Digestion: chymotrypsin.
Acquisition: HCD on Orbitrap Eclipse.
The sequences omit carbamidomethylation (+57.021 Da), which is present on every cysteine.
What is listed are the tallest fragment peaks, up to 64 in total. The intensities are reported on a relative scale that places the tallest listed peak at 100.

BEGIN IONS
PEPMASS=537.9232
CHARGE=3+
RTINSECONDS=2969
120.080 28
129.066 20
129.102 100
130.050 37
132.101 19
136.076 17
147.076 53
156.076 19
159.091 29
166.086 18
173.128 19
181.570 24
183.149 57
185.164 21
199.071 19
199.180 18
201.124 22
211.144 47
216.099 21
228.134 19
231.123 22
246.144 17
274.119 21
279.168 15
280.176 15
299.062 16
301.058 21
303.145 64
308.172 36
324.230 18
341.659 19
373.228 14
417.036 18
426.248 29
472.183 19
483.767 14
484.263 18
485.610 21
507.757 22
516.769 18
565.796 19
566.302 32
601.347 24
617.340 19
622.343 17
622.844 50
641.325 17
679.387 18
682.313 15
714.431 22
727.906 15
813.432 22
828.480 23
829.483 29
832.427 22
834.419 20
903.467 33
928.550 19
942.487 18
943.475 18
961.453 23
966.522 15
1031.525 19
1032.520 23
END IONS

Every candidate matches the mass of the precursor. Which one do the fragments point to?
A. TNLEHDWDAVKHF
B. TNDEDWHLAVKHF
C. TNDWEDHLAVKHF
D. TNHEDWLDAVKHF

C
Matching the b and y ions to the spectrum gives 4 for A, 7 for B, 9 for C and 5 for D.

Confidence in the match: 99%
Marked peaks: [(166.086, "y_1"), (303.145, "y_2"), (601.347, "y_5"), (714.431, "y_6"), (426.248, "y_7++"), (966.522, "y_8"), (483.767, "y_8++"), (641.325, "y_10++"), (216.099, "b_2"), (199.071, "b_2-NH3"), (120.080, "Imm-F"), (159.091, "Imm-W")]